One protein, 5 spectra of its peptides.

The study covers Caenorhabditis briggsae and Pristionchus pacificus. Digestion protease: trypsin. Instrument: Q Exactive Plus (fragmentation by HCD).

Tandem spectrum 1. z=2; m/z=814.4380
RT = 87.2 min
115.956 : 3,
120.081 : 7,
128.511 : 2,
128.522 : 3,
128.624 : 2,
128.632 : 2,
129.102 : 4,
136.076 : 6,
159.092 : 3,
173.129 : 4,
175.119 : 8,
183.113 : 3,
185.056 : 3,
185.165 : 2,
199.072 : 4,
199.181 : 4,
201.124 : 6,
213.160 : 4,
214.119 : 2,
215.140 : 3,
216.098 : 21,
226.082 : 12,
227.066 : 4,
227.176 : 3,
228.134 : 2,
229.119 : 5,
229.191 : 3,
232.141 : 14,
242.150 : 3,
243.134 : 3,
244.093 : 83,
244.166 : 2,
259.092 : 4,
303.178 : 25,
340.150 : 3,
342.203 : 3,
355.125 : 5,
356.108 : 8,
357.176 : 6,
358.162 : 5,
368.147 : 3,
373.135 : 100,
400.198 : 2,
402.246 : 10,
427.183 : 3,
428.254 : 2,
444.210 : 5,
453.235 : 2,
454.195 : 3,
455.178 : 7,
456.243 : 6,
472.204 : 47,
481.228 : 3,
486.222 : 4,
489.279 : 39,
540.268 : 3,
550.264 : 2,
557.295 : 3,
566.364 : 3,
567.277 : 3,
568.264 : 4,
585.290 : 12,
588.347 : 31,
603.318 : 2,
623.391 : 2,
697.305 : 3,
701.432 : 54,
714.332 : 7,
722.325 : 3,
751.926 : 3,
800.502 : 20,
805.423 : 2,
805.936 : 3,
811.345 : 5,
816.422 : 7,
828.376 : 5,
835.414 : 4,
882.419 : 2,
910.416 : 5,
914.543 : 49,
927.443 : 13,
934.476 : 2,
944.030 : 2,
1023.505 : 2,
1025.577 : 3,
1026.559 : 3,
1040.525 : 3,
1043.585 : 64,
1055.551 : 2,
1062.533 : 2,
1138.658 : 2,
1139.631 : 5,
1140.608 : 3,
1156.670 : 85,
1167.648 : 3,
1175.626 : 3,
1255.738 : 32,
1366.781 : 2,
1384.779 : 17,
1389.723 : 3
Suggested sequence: NEEVLENVIVSVAGR (99%)
Fragment assignments: {"y1": 175.119, "int. VL-CO": 185.165, "int. EV-CO": 201.124, "int. VL": 213.160, "int. NV": 214.119, "int. LE-CO": 215.140, "a2": 216.098, "b2-H2O": 226.082, "b2-NH3": 227.066, "int. VAG": 228.134, "int. EV": 229.119, "y2": 232.141, "int. LE": 243.134, "b2": 244.093, "int. EE": 259.092, "y3": 303.178, "int. EEV-H2O": 340.150, "int. EVL": 342.203, "b3-H2O": 355.125, "b3-NH3": 356.108, "int. LEN": 357.176, "int. EEV": 358.162, "b3": 373.135, "y4": 402.246, "a4": 444.210, "b4-H2O": 454.195, "b4-NH3": 455.178, "int. VLEN": 456.243, "b4": 472.204, "y5": 489.279, "a5": 557.295, "b5-H2O": 567.277, "b5-NH3": 568.264, "b5": 585.290, "y6": 588.347, "b6-NH3": 697.305, "y7": 701.432, "b6": 714.332, "y8": 800.502, "b7-NH3": 811.345, "b7": 828.376, "b8-NH3": 910.416, "y9": 914.543, "b8": 927.443, "b9-NH3": 1023.505, "y10-H2O": 1025.577, "y10-NH3": 1026.559, "b9": 1040.525, "y10": 1043.585, "y11-H2O": 1138.658, "y11": 1156.670, "y12": 1255.738, "y13-H2O": 1366.781, "y13": 1384.779}

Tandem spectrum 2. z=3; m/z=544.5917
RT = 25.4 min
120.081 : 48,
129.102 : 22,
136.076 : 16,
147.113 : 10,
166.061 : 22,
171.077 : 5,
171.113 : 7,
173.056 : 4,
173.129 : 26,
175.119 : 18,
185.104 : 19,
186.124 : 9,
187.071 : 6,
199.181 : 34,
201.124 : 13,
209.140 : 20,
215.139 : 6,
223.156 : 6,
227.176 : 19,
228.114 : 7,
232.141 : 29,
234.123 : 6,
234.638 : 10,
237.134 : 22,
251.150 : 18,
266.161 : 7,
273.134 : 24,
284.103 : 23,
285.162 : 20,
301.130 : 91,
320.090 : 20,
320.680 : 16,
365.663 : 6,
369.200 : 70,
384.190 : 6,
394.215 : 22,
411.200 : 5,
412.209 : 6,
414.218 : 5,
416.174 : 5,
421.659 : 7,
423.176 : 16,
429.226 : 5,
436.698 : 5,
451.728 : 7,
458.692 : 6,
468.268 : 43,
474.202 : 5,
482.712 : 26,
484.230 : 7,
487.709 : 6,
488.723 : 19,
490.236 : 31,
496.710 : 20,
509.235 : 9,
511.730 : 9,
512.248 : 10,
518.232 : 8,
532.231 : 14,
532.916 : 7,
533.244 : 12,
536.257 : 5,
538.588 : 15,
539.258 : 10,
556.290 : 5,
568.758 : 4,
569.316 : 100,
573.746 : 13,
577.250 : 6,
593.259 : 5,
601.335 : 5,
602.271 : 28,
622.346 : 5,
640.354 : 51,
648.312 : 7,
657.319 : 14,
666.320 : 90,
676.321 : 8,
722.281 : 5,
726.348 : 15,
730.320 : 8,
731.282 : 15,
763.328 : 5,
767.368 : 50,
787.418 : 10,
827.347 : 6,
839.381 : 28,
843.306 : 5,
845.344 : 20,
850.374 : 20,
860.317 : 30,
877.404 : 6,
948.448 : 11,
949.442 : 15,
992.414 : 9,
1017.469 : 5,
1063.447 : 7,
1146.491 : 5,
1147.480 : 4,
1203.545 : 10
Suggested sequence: YHKGEDDFATVHGR (99%)
Fragment assignments: {"imm. F": 120.081, "imm. Y": 136.076, "int. TV-CO": 173.129, "y1": 175.119, "y3++": 185.104, "int. KG": 186.124, "int. GE": 187.071, "int. TV": 201.124, "int. VH-CO": 209.140, "y2": 232.141, "y4++": 234.638, "int. VH": 237.134, "int. HK": 266.161, "a2": 273.134, "y5++": 285.162, "b2": 301.130, "y6++": 320.680, "b6++": 365.663, "y3": 369.200, "y7++": 394.215, "b7++": 423.176, "b3": 429.226, "y8++": 451.728, "y4": 468.268, "b8-H2O++": 487.709, "y13+++": 490.236, "b8++": 496.710, "b9++": 532.231, "precursor-H2O+++": 538.588, "y5": 569.316, "b10-H2O++": 573.746, "y11++": 602.271, "y6-H2O": 622.346, "y6": 640.354, "y12-H2O++": 657.319, "y12++": 666.320, "b6": 730.320, "y7": 787.418, "b7": 845.344, "b8": 992.414, "y9": 1017.469, "b9": 1063.447, "b10-H2O": 1146.491, "b10-NH3": 1147.480, "y11": 1203.545}

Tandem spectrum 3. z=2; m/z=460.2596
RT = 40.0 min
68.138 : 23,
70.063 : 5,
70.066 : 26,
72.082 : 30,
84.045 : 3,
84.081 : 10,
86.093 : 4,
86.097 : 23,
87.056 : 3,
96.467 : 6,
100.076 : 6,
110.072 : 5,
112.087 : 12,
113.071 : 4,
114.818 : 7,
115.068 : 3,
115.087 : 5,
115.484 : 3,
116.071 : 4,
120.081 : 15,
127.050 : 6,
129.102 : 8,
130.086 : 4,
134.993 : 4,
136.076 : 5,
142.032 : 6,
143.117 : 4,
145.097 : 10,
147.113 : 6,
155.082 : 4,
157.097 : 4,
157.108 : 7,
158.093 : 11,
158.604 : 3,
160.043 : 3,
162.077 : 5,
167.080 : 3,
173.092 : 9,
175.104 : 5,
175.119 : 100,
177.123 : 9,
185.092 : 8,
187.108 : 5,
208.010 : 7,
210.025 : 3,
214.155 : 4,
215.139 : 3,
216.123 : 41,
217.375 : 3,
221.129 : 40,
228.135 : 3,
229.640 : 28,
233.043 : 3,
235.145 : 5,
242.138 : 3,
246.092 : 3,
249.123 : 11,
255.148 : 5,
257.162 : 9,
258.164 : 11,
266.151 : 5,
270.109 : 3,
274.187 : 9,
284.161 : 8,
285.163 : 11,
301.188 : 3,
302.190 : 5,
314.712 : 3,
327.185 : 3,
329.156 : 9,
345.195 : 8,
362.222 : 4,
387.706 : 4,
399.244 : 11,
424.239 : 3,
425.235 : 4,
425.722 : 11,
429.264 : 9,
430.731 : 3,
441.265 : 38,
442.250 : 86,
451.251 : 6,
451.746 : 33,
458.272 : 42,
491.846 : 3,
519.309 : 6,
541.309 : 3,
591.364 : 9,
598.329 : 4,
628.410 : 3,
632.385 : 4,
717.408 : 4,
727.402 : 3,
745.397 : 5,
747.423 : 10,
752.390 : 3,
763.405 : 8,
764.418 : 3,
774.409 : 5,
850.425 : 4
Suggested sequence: RGDIVGFR (98%)
Fragment assignments: {"imm. V": 72.082, "imm. L/I": 86.097, "imm. R-NH3": 112.087, "imm. F": 120.081, "y1-H2O": 157.108, "y1-NH3": 158.093, "y1": 175.119, "b3": 329.156, "precursor-H2O++": 451.251, "precursor-NH3++": 451.746, "b5": 541.309, "y5": 591.364, "b6": 598.329, "a7": 717.408, "b7": 745.397, "y7": 763.405}

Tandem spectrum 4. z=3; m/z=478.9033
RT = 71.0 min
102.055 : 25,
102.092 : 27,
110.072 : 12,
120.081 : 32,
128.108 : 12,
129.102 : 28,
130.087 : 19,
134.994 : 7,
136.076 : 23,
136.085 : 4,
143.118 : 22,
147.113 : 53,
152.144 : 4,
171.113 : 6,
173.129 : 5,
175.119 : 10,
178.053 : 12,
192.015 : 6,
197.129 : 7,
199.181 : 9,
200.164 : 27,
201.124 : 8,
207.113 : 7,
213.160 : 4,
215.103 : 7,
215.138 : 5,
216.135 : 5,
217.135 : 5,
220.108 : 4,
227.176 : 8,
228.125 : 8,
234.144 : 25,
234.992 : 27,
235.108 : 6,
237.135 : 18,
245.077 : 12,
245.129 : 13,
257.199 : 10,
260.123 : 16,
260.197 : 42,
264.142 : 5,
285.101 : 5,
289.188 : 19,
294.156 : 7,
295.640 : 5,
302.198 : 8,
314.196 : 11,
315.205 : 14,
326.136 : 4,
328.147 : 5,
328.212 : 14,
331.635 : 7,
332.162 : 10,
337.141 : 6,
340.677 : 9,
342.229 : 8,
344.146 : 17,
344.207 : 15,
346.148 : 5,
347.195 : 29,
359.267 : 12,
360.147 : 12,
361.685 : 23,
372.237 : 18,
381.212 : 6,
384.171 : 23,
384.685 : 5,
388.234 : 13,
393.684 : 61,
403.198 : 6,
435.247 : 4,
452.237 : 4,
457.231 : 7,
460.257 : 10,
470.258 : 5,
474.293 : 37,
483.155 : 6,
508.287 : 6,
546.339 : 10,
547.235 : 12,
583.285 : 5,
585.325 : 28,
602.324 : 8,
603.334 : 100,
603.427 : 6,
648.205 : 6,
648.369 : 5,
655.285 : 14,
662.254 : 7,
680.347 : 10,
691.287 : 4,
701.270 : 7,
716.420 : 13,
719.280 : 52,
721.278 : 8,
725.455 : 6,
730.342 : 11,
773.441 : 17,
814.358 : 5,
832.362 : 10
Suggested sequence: VHM[+15.9949]YDGLEDVLK (99%)
Fragment assignments: {"imm. E": 102.055, "imm. H": 110.072, "y1-H2O": 129.102, "y1-NH3": 130.087, "imm. Y": 136.076, "y1": 147.113, "b2": 237.135, "y2": 260.197, "int. EDV-H2O": 326.136, "b5++": 331.635, "int. EDV": 344.146, "y3": 359.267, "b6++": 360.147, "b3": 384.171, "int. LEDV": 457.231, "y4": 474.293, "int. M[+15.9949]YDG": 483.155, "b4": 547.235, "y5-H2O": 585.325, "y5": 603.334, "b6-CH4SO": 655.285, "b5": 662.254, "a6": 691.287, "b6-H2O": 701.270, "y6": 716.420, "b6": 719.280, "y7": 773.441, "b7-H2O": 814.358, "b7": 832.362}

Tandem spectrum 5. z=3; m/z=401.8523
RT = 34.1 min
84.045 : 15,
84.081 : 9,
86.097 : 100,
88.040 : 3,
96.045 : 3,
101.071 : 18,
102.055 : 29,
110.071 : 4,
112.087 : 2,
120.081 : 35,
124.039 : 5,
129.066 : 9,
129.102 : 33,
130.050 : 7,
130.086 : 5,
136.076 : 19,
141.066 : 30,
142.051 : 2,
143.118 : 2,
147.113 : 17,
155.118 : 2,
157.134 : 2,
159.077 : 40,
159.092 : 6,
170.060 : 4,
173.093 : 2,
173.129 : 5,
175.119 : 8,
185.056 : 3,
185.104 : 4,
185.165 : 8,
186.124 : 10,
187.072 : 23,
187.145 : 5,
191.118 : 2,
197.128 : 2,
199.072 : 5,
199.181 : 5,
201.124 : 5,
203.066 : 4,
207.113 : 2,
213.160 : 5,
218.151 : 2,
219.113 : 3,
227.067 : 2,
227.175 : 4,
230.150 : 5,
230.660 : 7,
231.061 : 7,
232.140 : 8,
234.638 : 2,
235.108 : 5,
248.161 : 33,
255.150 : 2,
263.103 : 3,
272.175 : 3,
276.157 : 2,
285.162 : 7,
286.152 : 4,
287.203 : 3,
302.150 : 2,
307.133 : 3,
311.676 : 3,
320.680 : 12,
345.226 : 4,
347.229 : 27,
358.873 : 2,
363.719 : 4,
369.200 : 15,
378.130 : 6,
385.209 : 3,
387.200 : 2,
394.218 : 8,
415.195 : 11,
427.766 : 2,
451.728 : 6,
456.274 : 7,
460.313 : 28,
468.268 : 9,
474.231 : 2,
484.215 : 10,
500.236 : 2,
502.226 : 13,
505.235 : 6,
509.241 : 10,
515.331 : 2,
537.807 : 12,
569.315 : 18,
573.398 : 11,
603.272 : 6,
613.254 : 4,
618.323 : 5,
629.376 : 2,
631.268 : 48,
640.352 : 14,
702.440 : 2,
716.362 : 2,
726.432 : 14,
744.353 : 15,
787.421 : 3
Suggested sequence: GEDDFATVHGR (99%)
Fragment assignments: {"imm. E-H2O": 84.045, "imm. D": 88.040, "imm. E": 102.055, "imm. H": 110.071, "imm. R-NH3": 112.087, "imm. F": 120.081, "a2": 159.077, "y1": 175.119, "y3++": 185.104, "b2": 187.072, "y2": 232.140, "y4++": 234.638, "y5-H2O++": 276.157, "y5++": 285.162, "y6-H2O++": 311.676, "y6++": 320.680, "y3": 369.200, "int. DDF": 378.130, "y7-H2O++": 385.209, "y7++": 394.218, "y8++": 451.728, "y4": 468.268, "y9-H2O++": 500.236, "y9++": 509.241, "y5": 569.315, "y6": 640.352, "y7": 787.421}

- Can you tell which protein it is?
  Lysine--tRNA ligase (WBGene00106999, A0A2A6B4U5, Pristionchus pacificus).

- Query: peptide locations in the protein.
  NEEVLENVIVSVAGR (97-111), YHKGEDDFATVHGR (142-155), GEDDFATVHGR (145-155), RGDIVGFR (158-165), VHMYDGLEDVLK (359-370).

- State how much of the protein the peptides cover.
  Covered residues: 49/557 (9%).